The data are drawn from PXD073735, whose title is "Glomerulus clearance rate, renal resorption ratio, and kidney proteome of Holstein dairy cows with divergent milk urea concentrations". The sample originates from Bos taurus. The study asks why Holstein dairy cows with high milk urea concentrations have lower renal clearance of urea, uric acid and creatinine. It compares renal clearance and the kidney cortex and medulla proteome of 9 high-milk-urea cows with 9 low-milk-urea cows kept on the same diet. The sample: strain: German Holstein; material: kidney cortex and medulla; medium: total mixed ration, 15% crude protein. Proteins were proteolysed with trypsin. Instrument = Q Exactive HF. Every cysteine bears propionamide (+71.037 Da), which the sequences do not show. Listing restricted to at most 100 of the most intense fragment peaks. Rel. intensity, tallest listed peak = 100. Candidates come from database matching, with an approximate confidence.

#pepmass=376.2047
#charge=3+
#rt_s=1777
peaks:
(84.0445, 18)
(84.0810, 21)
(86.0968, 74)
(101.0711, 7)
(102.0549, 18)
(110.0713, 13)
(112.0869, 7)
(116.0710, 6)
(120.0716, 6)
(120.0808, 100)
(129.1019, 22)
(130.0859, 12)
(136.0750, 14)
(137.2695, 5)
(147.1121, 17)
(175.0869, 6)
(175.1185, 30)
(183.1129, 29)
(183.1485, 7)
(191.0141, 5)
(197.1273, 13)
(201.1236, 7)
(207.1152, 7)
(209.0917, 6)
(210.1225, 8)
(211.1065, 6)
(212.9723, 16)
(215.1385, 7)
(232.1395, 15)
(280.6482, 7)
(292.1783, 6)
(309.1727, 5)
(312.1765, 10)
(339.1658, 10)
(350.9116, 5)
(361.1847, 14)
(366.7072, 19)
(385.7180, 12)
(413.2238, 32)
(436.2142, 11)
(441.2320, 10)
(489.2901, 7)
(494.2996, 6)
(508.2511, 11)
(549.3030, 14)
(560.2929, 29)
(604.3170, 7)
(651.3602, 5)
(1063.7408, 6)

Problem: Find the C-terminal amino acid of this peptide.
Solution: It is arginine (R).

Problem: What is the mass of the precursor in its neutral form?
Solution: 1125.592 Da. Working: subtract the proton mass 1.00728 from the m/z, then multiply by 3.

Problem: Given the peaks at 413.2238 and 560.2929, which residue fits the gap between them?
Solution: The residue matching the gap of 147.0691 is phenylalanine (F), residue mass 147.0684.

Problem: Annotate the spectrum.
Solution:
175.1185,y1
312.1765,y2
413.2238,y3
207.1152,y3²⁺
560.2929,y4
280.6482,y4²⁺
385.7180,y6²⁺
441.2320,y7-H2O²⁺
210.1225,b2-H2O
211.1065,b2-NH3
339.1658,b3-H2O
436.2142,b4-H2O
549.3030,b5-H2O
101.0711,a1
84.0445,immonium E-H2O
86.0968,immonium L/I
102.0549,immonium E
110.0713,immonium H
112.0869,immonium R-NH3
120.0808,immonium F

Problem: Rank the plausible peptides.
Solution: QVEPLFTHR
Match probability: 99%
Other possibilities: -